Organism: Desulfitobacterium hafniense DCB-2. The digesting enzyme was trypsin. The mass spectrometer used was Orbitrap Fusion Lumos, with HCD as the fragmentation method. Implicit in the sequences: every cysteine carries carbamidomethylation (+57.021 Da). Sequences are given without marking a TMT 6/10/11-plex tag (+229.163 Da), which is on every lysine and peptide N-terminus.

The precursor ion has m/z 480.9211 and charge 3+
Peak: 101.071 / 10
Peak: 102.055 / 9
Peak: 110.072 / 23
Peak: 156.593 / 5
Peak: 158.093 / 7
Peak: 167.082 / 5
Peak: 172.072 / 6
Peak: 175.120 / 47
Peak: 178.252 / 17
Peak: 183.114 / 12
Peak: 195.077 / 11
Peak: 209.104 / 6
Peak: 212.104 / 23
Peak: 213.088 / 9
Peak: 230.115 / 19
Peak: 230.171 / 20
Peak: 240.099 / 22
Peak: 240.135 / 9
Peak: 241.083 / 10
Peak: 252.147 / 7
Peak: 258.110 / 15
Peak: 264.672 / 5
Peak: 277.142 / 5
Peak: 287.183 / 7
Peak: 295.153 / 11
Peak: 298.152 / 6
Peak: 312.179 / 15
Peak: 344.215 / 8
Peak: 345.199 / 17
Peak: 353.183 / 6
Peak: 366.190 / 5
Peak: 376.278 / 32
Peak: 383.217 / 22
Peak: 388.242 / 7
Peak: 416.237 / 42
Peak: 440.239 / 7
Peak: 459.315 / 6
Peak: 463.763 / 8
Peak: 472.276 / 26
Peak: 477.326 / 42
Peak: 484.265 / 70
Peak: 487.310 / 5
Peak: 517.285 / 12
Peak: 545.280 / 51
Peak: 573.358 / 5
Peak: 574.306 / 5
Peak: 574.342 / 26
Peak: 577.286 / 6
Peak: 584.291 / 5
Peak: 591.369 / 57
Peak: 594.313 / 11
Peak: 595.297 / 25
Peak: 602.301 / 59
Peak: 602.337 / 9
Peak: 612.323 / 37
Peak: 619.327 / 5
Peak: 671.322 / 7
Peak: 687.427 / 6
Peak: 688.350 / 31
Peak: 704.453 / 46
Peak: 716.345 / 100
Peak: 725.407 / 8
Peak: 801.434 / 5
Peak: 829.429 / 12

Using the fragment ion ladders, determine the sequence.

At charge 3+, a precursor m/z of 480.9211 gives a neutral mass of 1439.741 Da.

y ions in order from the C-terminus, measured from water plus a proton (19.018):
y1 175.120: +156.102 = R
y2 312.179: +137.059 = H
y3 383.217: +71.038 = A
y4 484.265: +101.048 = T
y5 612.323: +128.058 = Q
y6 725.407: +113.084 = L/I
Delta mass, final y ion to intact peptide (MH+): 715.34 = a gap that this step does not resolve

b-ion series, N-terminus onward, starting at 1.007 (a proton):
b1 345.199: +344.192 = D with the terminal +229.16
b2 416.237: +71.038 = A
b3 545.280: +129.043 = E
b4 602.301: +57.021 = G
b5 716.345: +114.044 = N
b6 829.429: +113.084 = L/I

The peptide comes out as DAEGNLQTAHR, calculated mass 1439.732 Da. Caveat: nothing in these steps tells L from I.

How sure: 0.99
Assigned peaks: {"175.120": "y1", "312.179": "y2", "156.593": "y2 2+", "383.217": "y3", "484.265": "y4", "612.323": "y5", "725.407": "y6", "345.199": "b1", "416.237": "b2", "545.280": "b3", "602.301": "b4", "716.345": "b5", "829.429": "b6", "158.093": "y1-NH3", "295.153": "y2-NH3", "366.190": "y3-NH3", "594.313": "y5-H2O", "595.297": "y5-NH3", "298.152": "y5-NH3 2+", "584.291": "b4-H2O", "388.242": "a2", "517.285": "a3", "574.306": "a4", "688.350": "a5", "801.434": "a6", "172.072": "int GN", "209.104": "int AH", "212.104": "int QT-H2O", "230.115": "int QT", "240.099": "int AEG-H2O", "258.110": "int AEG", "101.071": "imm. Q", "102.055": "imm. E", "110.072": "imm. H", "230.171": "intact tag"}